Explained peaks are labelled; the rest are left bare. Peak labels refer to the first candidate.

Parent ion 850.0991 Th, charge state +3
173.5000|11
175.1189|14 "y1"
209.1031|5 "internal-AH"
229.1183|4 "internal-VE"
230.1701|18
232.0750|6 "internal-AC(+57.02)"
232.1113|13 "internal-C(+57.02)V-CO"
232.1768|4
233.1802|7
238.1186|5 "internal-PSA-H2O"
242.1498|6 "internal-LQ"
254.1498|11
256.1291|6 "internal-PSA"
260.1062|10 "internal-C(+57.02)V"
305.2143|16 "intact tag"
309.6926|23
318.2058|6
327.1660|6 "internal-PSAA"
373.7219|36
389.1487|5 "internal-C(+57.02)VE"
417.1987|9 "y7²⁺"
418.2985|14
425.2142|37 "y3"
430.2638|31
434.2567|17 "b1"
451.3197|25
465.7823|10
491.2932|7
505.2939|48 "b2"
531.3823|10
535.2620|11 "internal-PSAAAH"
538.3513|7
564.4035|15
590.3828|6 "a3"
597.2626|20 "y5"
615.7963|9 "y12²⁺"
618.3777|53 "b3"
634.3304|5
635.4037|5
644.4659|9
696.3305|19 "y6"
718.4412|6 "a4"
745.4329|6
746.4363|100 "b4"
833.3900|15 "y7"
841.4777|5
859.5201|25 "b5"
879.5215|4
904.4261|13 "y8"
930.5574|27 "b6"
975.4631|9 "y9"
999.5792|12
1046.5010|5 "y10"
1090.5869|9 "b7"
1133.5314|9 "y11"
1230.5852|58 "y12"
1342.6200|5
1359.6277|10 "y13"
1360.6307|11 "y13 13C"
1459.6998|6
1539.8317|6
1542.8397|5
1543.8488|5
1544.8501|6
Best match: (+304.21)-EALQLAC(+57.02)VEPSAAAHVGDSYR
Certainty: 0.99
Runners-up: none
Mods: a TMTpro tag on the N-terminus and carbamidomethylation on C7 | Matched intensity: 67% | Measured neutral mass: 2547.275 Da

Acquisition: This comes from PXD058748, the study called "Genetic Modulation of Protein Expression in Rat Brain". The sample derives from Rattus norvegicus. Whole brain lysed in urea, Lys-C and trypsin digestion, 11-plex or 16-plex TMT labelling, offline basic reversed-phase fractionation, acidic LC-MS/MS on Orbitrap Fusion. Sample details: material: whole brain. Protein cleavage by trypsin. Precursors were fragmented using HCD; instrument: Orbitrap Fusion.